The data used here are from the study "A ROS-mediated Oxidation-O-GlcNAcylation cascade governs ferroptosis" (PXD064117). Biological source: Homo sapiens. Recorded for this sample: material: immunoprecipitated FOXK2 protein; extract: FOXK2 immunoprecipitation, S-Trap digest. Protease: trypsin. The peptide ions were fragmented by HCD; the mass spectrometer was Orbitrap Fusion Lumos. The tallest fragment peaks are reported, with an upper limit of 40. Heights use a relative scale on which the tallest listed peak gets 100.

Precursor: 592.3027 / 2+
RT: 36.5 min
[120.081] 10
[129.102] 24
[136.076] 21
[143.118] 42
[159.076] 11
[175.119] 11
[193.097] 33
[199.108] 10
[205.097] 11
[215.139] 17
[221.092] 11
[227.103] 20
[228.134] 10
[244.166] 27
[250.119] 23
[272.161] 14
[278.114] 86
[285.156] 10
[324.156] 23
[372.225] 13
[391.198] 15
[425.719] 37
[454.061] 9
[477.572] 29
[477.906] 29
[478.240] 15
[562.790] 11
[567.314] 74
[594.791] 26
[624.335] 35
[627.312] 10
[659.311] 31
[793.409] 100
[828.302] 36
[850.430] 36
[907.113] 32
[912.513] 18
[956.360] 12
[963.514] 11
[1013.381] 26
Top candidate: [+57.0215]-YGIPEPPEPK (70%); alternatively YGIPEPPE[+57.0215]PK (5%); alternatively YGIPE[+57.0215]PPEPK (5%)
Observed mass: 1182.591 Da
Fragment assignments under the best match: y2 at 244.166, y5 at 567.314, y7 at 793.409, y9 at 963.514, b1 at 221.092, b2 at 278.114, b3 at 391.198, y1-H2O at 129.102, a1 at 193.097, a2 at 250.119, internal-PEP at 324.156, imm(Y) at 136.076